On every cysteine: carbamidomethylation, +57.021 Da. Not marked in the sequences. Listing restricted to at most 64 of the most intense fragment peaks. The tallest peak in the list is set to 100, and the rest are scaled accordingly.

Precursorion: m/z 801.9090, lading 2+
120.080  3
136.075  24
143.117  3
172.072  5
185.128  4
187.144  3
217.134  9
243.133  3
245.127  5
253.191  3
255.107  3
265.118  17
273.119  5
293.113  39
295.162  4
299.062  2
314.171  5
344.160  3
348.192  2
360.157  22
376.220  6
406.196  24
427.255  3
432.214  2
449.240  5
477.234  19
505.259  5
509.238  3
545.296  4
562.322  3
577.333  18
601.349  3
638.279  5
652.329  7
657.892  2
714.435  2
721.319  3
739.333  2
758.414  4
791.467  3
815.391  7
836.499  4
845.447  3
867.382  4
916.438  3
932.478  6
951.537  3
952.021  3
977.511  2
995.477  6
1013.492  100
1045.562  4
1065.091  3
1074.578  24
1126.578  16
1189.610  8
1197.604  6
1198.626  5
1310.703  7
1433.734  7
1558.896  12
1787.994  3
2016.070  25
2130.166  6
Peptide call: YELALPTYFETQK
Probability correct: 99%
Competing matches: none
Modified residues: none
Bonds covered: 9 of 12
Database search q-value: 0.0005
From protein: Zinc protease (SAMN05444388_1068, A0A1M5PRW3)
Species: Flavobacterium johnsoniae
Measured neutral mass: 1601.803 Da
Stretches of unproven order: Y1-E2, T11-K13
Matched peaks: 376.220: y(3), 505.259: y(4), 652.329: y(5), 815.391: y(6), 916.438: y(7), 1013.492: y(8), 1126.578: y(9), 1197.604: y(10), 1310.703: y(11), 293.113: b(2), 406.196: b(3), 477.234: b(4), 995.477: y(8)-H2O, 265.118: a(2), 449.240: a(4), 185.128: LA internal, 243.133: EL internal, 314.171: ELA internal, 427.255: ELAL internal, 509.238: PTYF internal, 638.279: PTYFE internal, 739.333: PTYFET internal, 120.080: F immonium, 136.075: Y immonium

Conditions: In terms of species, the sample is from Flavobacterium johnsoniae. The sample: strain: CJ1827 (streptomycin-resistant derivative of ATCC 17061); material: cell lysate; medium: Casitone Yeast Extract (CYE); extract: anti-GFP co-immunoprecipitation after DSSO cross-linking. Proteins were subjected to digestion with trypsin. Mass spectrometer: Q Exactive Plus. Fragments with a clear isotope pattern were recalculated as singly charged ions.